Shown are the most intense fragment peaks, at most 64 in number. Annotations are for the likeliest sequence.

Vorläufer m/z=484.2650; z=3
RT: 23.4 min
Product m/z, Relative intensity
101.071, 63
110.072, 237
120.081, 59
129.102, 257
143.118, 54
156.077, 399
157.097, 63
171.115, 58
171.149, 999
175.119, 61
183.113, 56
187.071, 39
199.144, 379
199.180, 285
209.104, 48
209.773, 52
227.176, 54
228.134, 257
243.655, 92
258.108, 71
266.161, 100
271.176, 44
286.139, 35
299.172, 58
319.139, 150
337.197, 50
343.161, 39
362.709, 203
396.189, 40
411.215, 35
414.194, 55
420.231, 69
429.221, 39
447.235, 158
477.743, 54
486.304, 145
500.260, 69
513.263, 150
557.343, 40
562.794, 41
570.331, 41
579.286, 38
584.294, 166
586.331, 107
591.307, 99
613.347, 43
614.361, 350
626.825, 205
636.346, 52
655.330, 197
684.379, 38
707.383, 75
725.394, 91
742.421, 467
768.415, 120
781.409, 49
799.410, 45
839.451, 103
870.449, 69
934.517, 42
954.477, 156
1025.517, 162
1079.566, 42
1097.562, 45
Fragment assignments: immonium H = 110.072, internal-GV-CO = 129.102, internal-VA-CO = 143.118, y1 = 156.077, internal-GV = 157.097, internal-VA = 171.115, a2 = 171.149, internal-AN(deam) = 187.071, b2 = 199.144, internal-AH = 209.104, internal-VAG = 228.134, internal-AN(deam)A = 258.108, internal-HK = 266.161, internal-VAN(deam) = 286.139, internal-AGVA = 299.172, y2 = 319.139, internal-AHK = 337.197, internal-GVAN(deam) = 343.161, y7++ = 420.231, y3-H2O = 429.221, y3 = 447.235, y8++ = 477.743, internal-AHKY = 500.260, y9++ = 513.263, y10++ = 562.794, y4 = 584.294, y11++ = 591.307, y12++ = 626.825, y5 = 655.330, y6 = 768.415, y7 = 839.451, y8 = 954.477, y9 = 1025.517
Sequence: VVAGVAN(deam)ALAHKYH (near certain)
Elemental formula: C66H103N19O18 | Calculated mass: 1449.7728 Da | Precursor mass error: +0.2 ppm | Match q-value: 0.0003 | Stretches of unproven order: none

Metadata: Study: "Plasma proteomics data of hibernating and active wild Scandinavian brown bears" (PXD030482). In terms of species, the sample is from Ursus arctos arctos. The sample: material: blood plasma (EDTA); extract: 50K MWCO filter permeate. The proteins were cleaved with trypsin. Setup: Q Exactive HF, HCD.